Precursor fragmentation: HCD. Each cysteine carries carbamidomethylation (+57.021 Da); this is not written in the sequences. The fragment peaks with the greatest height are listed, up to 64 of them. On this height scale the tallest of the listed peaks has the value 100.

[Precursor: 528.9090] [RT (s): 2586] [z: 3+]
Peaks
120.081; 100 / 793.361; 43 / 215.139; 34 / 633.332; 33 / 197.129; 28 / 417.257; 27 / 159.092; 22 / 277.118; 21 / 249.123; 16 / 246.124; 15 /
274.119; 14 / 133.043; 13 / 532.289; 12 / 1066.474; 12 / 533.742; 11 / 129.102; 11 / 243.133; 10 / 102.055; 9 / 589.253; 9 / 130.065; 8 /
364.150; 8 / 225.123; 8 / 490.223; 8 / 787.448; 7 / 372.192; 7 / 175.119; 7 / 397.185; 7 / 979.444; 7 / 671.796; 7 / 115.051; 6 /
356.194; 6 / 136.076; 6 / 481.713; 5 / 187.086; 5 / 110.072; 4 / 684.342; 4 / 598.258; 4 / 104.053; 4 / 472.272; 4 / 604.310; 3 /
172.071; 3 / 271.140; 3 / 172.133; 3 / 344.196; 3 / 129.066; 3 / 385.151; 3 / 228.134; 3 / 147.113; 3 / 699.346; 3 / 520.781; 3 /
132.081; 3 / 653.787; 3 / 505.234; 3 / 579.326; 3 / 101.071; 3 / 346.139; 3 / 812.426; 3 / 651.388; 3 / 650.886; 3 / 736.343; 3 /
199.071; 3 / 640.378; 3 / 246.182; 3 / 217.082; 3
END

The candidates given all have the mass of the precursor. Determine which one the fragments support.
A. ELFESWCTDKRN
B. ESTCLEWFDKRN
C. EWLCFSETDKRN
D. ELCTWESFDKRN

Option A.

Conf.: 99%
Fragment ions: immonium F (120.081) | y6 (793.361) | a2 (215.139) | y5 (633.332) | y3 (417.257) | immonium W (159.092) | int(FE) (277.118) | int(FE-CO) (249.123) | int(SW-CO) (246.124) | int(SW) (274.119) | immonium C(cam) (133.043) | y4 (532.289) | y8 (1066.474) | y8^2+ (533.742) | b2 (243.133) | a1 (102.055) | y9-H2O^2+ (589.253) | int(FES) (364.150) | b2-H2O (225.123) | y7^2+ (490.223) | b3-H2O (372.192) | y6^2+ (397.185) | y7 (979.444) | y10^2+ (671.796) | y1-H2O (115.051) | y7-NH3^2+ (481.713) | y9^2+ (598.258) | int(FES-H2O) (346.139) | int(ES-H2O) (199.071) | int(ES) (217.082)